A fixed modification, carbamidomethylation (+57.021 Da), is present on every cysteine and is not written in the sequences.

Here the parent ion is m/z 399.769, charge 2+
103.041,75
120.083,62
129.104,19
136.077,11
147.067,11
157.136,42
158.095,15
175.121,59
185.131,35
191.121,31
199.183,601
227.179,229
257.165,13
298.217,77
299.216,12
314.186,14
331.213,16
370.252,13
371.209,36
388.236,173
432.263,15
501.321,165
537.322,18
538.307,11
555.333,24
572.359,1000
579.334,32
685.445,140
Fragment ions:
  175.121 y(1) +R
  331.213 y(3) +GV
  388.236 y(4) +G
  501.321 y(5) +L
  572.359 y(6) +A
  685.445 y(7) +I
  227.179 b(2) +II
  298.217 b(3) +A
  158.095 y(1)-NH3
  257.165 y(2)-NH3
  314.186 y(3)-NH3
  371.209 y(4)-NH3
  555.333 y(6)-NH3
  199.183 a(2)
  157.136 internal IA-CO
  185.131 internal IA
Best hit: IIALGGVR
How sure: very high, 99%
Elemental formula: C36H67N11O9
Matched intensity: 89%
Cleavages seen: 6 of 7
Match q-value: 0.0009

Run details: Experimental condition: material: bacterial cells; medium: meat simulation medium; time: exponential growth phase. The proteins underwent trypsin digestion. Spectra from Q Exactive HF-X, fragmentation method HCD.